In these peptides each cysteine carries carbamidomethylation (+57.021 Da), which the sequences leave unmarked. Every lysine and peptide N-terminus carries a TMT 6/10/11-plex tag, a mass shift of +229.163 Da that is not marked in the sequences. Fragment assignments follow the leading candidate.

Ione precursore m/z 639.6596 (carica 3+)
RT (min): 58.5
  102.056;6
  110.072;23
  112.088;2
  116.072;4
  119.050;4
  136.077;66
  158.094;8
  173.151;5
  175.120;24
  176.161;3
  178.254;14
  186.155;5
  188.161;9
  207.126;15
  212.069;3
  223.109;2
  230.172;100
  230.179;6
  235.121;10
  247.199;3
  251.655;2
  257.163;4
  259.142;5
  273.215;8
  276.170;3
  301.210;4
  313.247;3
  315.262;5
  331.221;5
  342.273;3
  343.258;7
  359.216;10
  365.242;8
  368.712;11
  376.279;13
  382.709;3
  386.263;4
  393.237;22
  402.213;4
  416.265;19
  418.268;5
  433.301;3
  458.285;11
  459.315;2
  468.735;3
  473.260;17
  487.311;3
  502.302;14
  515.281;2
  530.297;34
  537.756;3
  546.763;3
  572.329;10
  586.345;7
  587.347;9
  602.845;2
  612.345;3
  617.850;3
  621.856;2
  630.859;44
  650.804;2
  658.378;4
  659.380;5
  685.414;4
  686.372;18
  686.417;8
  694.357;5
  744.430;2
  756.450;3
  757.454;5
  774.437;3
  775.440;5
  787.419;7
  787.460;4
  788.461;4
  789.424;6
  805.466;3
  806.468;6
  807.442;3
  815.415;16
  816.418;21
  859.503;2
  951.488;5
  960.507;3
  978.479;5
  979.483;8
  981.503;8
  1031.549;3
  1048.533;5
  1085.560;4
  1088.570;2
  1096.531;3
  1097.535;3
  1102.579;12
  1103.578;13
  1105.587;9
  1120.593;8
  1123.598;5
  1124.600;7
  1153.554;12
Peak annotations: 230.17 intact tag, 136.08 imm(Y), 530.30 b2, 175.12 y1, 110.07 imm(H), 393.24 b1, 416.27 y4, 502.30 a2, 1153.55 y11, 981.50 y9, 158.09 y1-NH3, 365.24 a1, 694.36 y6, 257.16 y2-NH3, 402.21 b5-H2O(2+), 468.74 b6(2+), 1097.54 y10 iso1, 1096.53 y10, 382.71 b4(2+), 807.44 y7, 546.76 b8-H2O(2+), 112.09 imm(R-NH3)
Assignment: YHPHGDSSIYDAAVR
Match confidence: 0.99
Could also be: none found
PTMs: only the fixed ones
Molecular formula: C82[13C]4H126N23[15N]O26
Calculated monoisotopic mass: 1915.9380 Da
Backbone bonds with an ion: 9 of 14
Protein's organism: Desulfitobacterium hafniense
Observed mass: 1915.957 Da
Order taken from the database: P3-H4, Y10-D11, A12-V14

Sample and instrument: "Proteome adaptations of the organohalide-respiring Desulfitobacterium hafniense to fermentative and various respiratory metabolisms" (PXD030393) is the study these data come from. The sample was sourced from Desulfitobacterium hafniense DCB-2. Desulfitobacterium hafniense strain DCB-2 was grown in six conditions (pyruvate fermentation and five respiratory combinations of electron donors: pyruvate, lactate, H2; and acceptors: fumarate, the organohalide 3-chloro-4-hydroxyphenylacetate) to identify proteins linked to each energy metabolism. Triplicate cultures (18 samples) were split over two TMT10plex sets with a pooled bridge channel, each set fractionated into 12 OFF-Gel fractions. Sample details: strain: DCB-2; material: cells; extract: OFF-Gel peptide fraction; fraction: 07. The peptides result from digestion with trypsin. Measured on Orbitrap Fusion Lumos (HCD).